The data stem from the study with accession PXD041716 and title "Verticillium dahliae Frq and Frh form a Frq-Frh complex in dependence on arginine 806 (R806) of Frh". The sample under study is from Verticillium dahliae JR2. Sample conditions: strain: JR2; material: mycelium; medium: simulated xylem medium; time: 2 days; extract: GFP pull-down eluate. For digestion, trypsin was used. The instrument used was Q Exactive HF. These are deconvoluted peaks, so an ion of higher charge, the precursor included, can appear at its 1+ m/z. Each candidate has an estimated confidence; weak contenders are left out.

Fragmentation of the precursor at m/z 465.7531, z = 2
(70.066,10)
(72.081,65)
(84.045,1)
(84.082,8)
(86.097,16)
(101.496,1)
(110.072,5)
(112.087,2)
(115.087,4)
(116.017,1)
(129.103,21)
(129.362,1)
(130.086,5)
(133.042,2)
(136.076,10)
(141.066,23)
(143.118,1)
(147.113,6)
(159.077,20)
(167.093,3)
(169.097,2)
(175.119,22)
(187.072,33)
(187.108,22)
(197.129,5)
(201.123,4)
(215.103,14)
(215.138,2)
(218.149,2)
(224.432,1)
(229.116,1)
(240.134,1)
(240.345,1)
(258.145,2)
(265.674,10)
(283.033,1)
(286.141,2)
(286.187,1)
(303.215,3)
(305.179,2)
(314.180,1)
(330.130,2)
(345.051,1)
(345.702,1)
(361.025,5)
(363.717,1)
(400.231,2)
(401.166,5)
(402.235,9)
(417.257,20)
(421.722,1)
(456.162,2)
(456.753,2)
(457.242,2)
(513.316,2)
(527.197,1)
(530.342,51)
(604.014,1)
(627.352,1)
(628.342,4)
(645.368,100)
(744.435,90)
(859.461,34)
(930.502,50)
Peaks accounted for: 175.119 (y1), 303.215 (y2), 417.257 (y3), 530.342 (y4), 265.674 (y4^2), 645.368 (y5), 744.435 (y6), 859.461 (y7), 187.072 (b2), 286.141 (b3), 401.166 (b4), 286.187 (y2-NH3), 400.231 (y3-NH3), 513.316 (y4-NH3), 627.352 (y5-H2O), 628.342 (y5-NH3), 314.180 (y5-H2O^2), 363.717 (y6-H2O^2), 421.722 (y7-NH3^2), 159.077 (a2), 258.145 (a3), 456.753 (precursor-H2O^2), 457.242 (precursor-NH3^2), 930.502 (precursor), 187.108 (DV-CO internal), 201.123 (DL-CO internal), 215.103 (DV internal), 229.116 (DL internal), 330.130 (DVD internal), 72.081 (V immonium), 84.082 (K-NH3 immonium), 86.097 (L/I immonium), 112.087 (R-NH3 immonium)
Likeliest peptide: ADVDLNKR, very high
Modifications: none; Mass error: -1.5 ppm; Cleavages seen: 7 of 7; Protein: 40S ribosomal protein S18 (BJF96_g1810, A0A2J8EQ20); Protein's organism: Verticillium dahliae; Observed mass: 929.492 Da; Order not fixed by the main ion series: none